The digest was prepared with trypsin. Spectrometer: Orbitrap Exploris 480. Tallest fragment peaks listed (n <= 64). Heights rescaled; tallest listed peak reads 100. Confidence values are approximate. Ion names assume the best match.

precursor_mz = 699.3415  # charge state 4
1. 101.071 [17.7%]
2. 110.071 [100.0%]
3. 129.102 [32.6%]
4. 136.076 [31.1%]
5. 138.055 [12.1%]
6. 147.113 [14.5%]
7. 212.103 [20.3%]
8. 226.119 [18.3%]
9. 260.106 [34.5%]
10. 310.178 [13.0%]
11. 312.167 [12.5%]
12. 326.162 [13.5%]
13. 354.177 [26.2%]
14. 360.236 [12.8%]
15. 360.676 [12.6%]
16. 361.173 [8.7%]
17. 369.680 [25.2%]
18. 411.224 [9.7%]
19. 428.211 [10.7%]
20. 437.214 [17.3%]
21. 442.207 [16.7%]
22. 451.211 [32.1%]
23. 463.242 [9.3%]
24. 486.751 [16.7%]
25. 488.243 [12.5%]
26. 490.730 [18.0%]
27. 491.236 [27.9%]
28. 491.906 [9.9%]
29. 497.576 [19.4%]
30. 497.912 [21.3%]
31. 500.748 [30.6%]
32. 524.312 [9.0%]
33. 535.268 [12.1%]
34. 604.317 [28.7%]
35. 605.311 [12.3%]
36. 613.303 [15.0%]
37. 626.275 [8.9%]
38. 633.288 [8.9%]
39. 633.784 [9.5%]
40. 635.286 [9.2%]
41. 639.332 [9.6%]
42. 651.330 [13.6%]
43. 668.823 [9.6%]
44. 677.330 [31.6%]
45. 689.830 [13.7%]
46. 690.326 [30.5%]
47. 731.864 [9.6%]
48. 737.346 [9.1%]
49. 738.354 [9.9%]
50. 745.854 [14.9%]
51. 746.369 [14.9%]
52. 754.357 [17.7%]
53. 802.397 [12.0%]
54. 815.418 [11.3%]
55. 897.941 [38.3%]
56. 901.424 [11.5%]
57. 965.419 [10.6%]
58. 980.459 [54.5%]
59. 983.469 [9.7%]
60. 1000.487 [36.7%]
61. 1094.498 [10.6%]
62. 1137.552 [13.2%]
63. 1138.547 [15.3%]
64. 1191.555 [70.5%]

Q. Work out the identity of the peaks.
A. Imm-Q at 101.071 | Imm-H at 110.071 | y1-H2O at 129.102 | Imm-Y at 136.076 | y1 at 147.113 | internal PN at 212.103 | internal PQ at 226.119 | y2 at 310.178 | b5^2 at 326.162 | internal PQQ at 354.177 | b6-H2O^2 at 360.676 | b6-NH3^2 at 361.173 | b6^2 at 369.680 | y3 at 411.224 | y7^2 at 442.207 | b7^2 at 451.211 | y8^2 at 490.730 | internal PQQH at 491.236 | b12^3 at 497.576 | b12^3 iso1 at 497.912 | b8^2 at 500.748 | y4 at 524.312 | b13^3 at 535.268 | internal PQQHL at 604.317 | b10^2 at 613.303 | y5 at 639.332 | b5 at 651.330 | b11-NH3^2 at 668.823 | b11^2 at 677.330 | y6-NH3 at 737.346 | b6 at 738.354 | b12^2 at 745.854 | y6 at 754.357 | b13^2 at 802.397 | y15^2 at 897.941 | b7 at 901.424 | y8 at 980.459 | b8-NH3 at 983.469 | b8 at 1000.487 | y9 at 1094.498 | y10 at 1191.555

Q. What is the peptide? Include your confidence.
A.
* KEQQHSYVPQQHLPNPEDDITYK: 99%

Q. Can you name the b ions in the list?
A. b5, b6, b7, b8, b10, b11, b12 and b13.

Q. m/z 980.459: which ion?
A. The ion at m/z 980.459 is y8, corresponding to the last 8 residues (PEDDITYK), charge 1+.